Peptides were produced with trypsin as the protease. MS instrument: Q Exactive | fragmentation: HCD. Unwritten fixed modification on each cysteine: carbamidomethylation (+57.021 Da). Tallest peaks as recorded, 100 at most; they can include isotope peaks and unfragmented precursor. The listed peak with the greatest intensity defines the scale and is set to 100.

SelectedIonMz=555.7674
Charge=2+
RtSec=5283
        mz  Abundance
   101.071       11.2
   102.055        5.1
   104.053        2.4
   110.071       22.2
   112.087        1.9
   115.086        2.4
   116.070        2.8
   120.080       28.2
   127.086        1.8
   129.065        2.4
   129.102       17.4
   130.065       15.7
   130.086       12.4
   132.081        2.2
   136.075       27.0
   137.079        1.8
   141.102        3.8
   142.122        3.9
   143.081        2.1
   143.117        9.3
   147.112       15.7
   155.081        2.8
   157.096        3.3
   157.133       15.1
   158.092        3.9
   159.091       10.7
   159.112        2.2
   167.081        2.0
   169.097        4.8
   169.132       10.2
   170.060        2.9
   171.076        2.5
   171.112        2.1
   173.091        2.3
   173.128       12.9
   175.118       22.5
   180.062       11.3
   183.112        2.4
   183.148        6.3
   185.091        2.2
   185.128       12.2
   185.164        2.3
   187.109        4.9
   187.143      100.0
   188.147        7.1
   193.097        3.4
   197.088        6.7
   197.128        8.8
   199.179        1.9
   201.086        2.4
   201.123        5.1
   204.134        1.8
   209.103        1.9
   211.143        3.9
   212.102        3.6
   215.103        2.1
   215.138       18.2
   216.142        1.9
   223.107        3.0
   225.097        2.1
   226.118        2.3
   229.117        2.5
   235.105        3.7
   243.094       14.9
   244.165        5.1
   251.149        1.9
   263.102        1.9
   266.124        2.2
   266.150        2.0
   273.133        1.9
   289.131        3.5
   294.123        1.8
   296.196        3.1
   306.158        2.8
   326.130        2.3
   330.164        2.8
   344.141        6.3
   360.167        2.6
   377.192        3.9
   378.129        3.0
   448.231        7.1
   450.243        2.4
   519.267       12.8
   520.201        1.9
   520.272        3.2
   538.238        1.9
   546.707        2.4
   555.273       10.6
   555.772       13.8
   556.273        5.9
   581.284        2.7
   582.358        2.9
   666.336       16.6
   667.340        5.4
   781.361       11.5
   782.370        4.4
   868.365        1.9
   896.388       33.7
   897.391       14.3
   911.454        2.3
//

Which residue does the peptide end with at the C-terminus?
R, arginine.

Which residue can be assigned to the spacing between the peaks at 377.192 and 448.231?
The gap equals 71.039 and corresponds to alanine (A), which has a residue mass of 71.037.

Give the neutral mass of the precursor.
Take the m/z, subtract 1.00728, multiply what remains by 2, and you get 1109.520 Da.

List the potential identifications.
1. TLDDFAAAMR | very strong

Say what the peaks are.
  104.05 M immonium
  112.09 R-NH3 immonium
  115.09 internal AA-CO
  120.08 F immonium
  143.08 internal AA
  158.09 y1-NH3
  175.12 y1
  187.14 a2
  188.15 a2 13C
  197.13 b2-H2O
  201.12 internal LD-CO
  215.14 b2
  216.14 b2 13C
  229.12 internal LD
  235.11 internal DF-CO
  263.10 internal DF
  289.13 y2-NH3
  306.16 y2
  330.16 b3
  344.14 internal LDD
  360.17 y3-NH3
  377.19 y3
  378.13 internal DDF
  448.23 y4
  519.27 y5
  520.27 y5 13C
  666.34 y6
  667.34 y6 13C
  781.36 y7
  782.37 y7 13C
  896.39 y8
  897.39 y8 13C

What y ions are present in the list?
y1, y2, y3, y4, y5, y6, y7 and y8.

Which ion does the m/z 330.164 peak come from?
You are looking at b3 at m/z 330.164, which corresponds to the first 3 residues (TLD), charge 1+.

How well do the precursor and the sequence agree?
Computed m/z 555.7660, giving +2.4 ppm error.

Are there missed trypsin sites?
No.